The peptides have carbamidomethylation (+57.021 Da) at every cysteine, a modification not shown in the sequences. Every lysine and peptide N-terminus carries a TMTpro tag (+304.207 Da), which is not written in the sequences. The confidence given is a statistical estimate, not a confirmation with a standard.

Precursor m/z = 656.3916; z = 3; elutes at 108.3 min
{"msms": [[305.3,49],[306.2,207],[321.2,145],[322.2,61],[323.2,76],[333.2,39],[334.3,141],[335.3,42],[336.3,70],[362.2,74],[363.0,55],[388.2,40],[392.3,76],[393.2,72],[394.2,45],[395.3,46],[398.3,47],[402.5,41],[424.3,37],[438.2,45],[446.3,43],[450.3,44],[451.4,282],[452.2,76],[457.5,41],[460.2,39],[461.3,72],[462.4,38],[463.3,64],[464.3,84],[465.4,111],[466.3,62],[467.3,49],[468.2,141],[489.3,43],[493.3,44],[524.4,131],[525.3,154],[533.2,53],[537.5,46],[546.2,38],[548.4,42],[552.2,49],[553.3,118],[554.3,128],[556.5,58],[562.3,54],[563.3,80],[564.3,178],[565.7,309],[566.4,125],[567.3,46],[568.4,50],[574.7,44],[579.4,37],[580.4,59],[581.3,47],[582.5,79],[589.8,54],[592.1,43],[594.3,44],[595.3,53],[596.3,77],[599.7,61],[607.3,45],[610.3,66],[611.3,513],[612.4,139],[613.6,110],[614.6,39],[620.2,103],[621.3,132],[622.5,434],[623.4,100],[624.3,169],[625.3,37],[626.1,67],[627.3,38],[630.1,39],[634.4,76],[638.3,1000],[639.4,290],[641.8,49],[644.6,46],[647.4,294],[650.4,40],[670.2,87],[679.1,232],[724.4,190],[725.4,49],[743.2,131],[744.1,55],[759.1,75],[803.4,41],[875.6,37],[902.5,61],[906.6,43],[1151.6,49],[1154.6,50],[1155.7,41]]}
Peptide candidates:
  SANILVGNGLICK: secure
Elemental formula: C74[13C]14H153N19[15N]4O24S | Bond coverage: 8 of 12 | Neutral mass: 1966.153 Da
Marked peaks: [(611.3, "y2"), (622.5, "b10²⁺"), (565.7, "b9²⁺"), (451.4, "y1"), (679.1, "b11²⁺"), (306.2, "y2²⁺"), (724.4, "y3"), (612.4, "y2 isotope"), (670.2, "b11-H2O²⁺"), (392.3, "b1"), (452.2, "y1 isotope"), (463.3, "b2"), (902.5, "b6"), (725.4, "y3 isotope"), (803.4, "b5")]

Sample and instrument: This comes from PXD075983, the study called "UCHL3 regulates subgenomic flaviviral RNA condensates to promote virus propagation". Sample from Homo sapiens. The sample: strain: HEK293; material: streptavidin pulldown of cell lysate; extract: biotinylated proteins (BASU proximity labelling, streptavidin enrichment); mixed conditions: ZIKV sfRNA-BoxB or control RNA motif, Zika virus or mock infection. For digestion, trypsin was used. MS2 spectra: CID, acquired on Q Exactive HF. Fragment m/z values are accurate only to about 0.5.